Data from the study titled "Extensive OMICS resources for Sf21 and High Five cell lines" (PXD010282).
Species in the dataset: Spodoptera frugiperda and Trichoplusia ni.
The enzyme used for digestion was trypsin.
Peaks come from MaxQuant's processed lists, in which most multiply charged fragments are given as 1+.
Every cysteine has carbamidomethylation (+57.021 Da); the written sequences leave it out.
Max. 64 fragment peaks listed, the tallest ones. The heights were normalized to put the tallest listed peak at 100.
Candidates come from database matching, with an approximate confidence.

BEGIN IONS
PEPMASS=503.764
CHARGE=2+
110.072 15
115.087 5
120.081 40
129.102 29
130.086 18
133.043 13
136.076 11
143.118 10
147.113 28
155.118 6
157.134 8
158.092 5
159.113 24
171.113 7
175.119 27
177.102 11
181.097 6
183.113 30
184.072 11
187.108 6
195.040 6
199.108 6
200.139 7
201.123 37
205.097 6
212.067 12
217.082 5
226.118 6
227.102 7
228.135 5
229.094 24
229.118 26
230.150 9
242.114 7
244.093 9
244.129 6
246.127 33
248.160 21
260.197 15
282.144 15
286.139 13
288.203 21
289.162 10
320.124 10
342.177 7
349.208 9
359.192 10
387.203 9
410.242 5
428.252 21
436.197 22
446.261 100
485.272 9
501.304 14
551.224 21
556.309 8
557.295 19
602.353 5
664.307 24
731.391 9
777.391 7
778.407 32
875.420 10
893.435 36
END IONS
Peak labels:
147.113	y1
248.160	y2
349.208	y3
446.261	y4
778.407	y7
893.435	y8
229.118	b2
286.139	b3
129.102	y1-H2O
130.086	y1-NH3
230.150	y2-H2O
428.252	y4-H2O
556.309	y5-H2O
557.295	y5-NH3
875.420	y8-H2O
201.123	a2
171.113	internal-PT-CO
177.102	internal-GF-CO
181.097	internal-PT-H2O
199.108	internal-PT
205.097	internal-GF
226.118	internal-QP
320.124	internal-DGF
120.081	immonium F
Candidate: IDGFQPTTK - 0.99
Modifications: none
Matched intensity: 51%
Bonds covered: 7 of 8
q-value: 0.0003
Protein match: Eukaryotic translation initiation factor 3 subunit J (LOC118266181, A0A9R0EV97)
Location: 128-136
Protein's organism: Spodoptera frugiperda
Observed mass: 1005.513 Da